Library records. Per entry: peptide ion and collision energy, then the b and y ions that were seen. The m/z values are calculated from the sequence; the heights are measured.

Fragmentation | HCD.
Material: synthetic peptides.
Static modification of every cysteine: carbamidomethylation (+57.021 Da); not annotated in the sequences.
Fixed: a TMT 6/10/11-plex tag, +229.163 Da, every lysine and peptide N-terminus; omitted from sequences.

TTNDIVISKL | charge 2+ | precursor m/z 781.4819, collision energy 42
331.218 280 b(1)
432.266 90 b(2)
489.360 130 y(2)
546.308 70 b(3)
576.392 360 y(3)
661.335 999 b(4)
689.476 200 y(4)
715.935 30 b(9)(2+)
774.419 350 b(5)
788.544 120 y(5)
873.488 270 b(6)
901.628 70 y(6)
986.572 100 b(7)
1016.655 20 y(7)
1073.604 30 b(8)
1130.698 10 y(8)
1231.746 20 y(9)

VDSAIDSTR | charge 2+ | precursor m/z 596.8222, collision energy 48
175.119 719 y(1)
276.167 110 y(2)
329.239 190 b(1)
363.199 999 y(3)
444.266 509 b(2)
478.226 80 y(4)
531.298 460 b(3)
591.310 30 y(5)
602.335 619 b(4)
662.347 40 y(6)
715.419 90 b(5)
749.379 300 y(7)
830.446 210 b(6)
864.406 60 y(8)
917.478 20 b(7)

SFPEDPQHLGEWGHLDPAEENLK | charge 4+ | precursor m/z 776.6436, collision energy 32
317.202 30 b(1)
376.276 529 y(1)
464.271 120 b(2)
489.360 180 y(2)
515.293 190 y(7)(2+)
584.285 210 b(8)(2+)
603.403 230 y(3)
616.295 60 b(14)(3+)
640.827 80 b(9)(2+)
669.338 60 b(10)(2+)
690.366 130 b(4)
692.023 50 y(16)(3+)
692.332 350 b(16)(3+)
726.388 40 y(11)(2+)
732.445 200 y(4)
733.859 80 b(11)(2+)
767.060 70 y(18)(3+)
791.376 70 b(19)(3+)
805.393 999 b(5)
819.428 40 y(12)(2+)
826.899 40 b(12)(2+)
834.391 40 b(20)(3+)
855.410 190 b(13)(2+)
861.488 180 y(5)
912.460 150 y(14)(2+)
923.939 80 b(14)(2+)
932.525 90 y(6)
969.002 120 y(15)(2+)
1029.578 450 y(7)
1030.504 340 b(7)
1037.531 100 y(16)(2+)
1037.995 270 b(16)(2+)
1144.605 150 y(8)
1257.689 60 y(9)
1394.748 40 y(10)

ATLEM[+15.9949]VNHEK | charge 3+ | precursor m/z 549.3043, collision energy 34
301.207 64 b(1)
321.692 774 y(3)(2+)
376.276 709 y(1)
378.714 419 y(4)(2+)
402.255 97 b(2)
428.248 129 y(5)(2+)
501.766 97 y(6)(2+)
505.318 999 y(2)
515.339 258 b(3)
571.297 129 b(8)(2+)
635.819 129 b(9)(2+)
642.377 580 y(3)
644.382 644 b(4)
673.353 32 y(9)(2+)
756.420 322 y(4)
791.417 290 b(5)
855.489 64 y(5)
890.485 129 b(6)
1004.528 129 b(7)

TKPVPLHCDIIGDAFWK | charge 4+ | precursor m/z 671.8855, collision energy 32
281.681 20 y(2)(2+)
344.742 20 b(2)(2+)
355.215 20 y(3)(2+)
376.276 250 y(1)
411.269 50 b(7)(3+)
442.802 80 b(4)(2+)
464.613 70 b(8)(3+)
502.955 999 b(9)(3+)
540.650 450 b(10)(3+)
547.871 170 b(6)(2+)
562.355 410 y(2)
578.344 120 b(11)(3+)
597.352 50 b(12)(3+)
616.400 120 b(7)(2+)
635.694 460 b(13)(3+)
659.373 170 b(14)(3+)
666.355 10 y(15)(3+)
696.415 10 b(8)(2+)
709.423 210 y(3)
753.929 140 b(9)(2+)
780.461 110 y(4)
810.471 90 b(10)(2+)
867.013 40 b(11)(2+)
884.597 20 b(4)
895.488 70 y(5)
952.509 290 y(6)
953.037 90 b(13)(2+)
988.556 90 b(14)(2+)
1062.090 30 b(15)(2+)
1065.593 100 y(7)
1094.734 10 b(6)
1178.677 10 y(8)
1293.704 10 y(9)

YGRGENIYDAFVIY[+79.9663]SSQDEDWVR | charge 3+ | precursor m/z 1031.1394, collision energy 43
175.119 310 y(1)
274.187 60 y(2)
303.682 30 b(3)(2+)
393.234 40 b(1)
396.714 60 b(5)(2+)
450.255 20 b(2)
453.735 150 b(6)(2+)
460.267 430 y(3)
510.277 50 b(7)(2+)
575.294 60 y(4)
591.809 60 b(8)(2+)
606.356 30 b(3)
649.322 999 b(9)(2+)
684.841 330 b(10)(2+)
704.336 160 y(5)
758.375 130 b(11)(2+)
807.909 30 b(12)(2+)
819.363 40 y(6)
906.463 50 b(6)
947.422 20 y(7)
1034.454 40 y(8)
1121.486 60 y(9)
1297.637 110 b(9)
1368.675 40 b(10)